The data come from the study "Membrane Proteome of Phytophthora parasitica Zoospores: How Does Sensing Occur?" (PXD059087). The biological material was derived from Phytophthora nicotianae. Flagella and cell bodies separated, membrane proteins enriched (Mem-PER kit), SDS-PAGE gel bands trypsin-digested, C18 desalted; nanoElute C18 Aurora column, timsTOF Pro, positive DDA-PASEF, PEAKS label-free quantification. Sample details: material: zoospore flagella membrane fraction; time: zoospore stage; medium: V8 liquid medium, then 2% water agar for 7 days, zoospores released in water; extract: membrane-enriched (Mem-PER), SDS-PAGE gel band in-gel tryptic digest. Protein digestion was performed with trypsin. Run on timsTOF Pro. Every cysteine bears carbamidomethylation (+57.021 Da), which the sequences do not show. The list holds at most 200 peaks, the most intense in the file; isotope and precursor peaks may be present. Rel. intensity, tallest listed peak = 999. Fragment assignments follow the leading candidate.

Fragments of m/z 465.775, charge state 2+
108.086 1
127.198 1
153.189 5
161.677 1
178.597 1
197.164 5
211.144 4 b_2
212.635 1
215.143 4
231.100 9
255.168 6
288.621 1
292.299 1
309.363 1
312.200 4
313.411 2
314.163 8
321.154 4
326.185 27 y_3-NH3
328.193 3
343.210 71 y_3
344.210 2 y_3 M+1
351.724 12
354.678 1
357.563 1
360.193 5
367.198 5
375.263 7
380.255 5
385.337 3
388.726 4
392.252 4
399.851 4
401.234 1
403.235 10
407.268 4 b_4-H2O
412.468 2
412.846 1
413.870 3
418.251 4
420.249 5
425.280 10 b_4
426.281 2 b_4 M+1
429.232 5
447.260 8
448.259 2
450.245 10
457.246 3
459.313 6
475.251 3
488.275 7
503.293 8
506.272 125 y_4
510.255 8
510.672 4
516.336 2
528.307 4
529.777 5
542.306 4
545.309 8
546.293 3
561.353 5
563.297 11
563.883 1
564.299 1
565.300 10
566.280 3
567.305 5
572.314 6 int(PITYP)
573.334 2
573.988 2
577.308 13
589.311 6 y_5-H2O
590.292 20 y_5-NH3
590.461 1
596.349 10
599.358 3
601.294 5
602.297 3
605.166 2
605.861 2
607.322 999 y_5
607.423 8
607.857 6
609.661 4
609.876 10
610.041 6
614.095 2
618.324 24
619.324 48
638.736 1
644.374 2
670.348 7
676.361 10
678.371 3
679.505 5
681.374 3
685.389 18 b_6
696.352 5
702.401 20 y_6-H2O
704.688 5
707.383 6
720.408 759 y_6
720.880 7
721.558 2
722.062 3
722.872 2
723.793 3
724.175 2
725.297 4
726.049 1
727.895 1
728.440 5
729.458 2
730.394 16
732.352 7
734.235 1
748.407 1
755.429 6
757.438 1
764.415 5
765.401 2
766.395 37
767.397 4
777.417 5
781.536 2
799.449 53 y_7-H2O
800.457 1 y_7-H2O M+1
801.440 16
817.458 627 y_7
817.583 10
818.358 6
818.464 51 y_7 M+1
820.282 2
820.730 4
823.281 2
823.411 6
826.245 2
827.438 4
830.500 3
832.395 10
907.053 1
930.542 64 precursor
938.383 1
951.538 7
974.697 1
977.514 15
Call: LPITYPAR
Confidence: confident, 99%
Elemental formula: C44H71N11O11
Calculated mass: 929.5335 Da
Bonds covered: 6 of 7
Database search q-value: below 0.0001
Measured neutral mass: 929.535 Da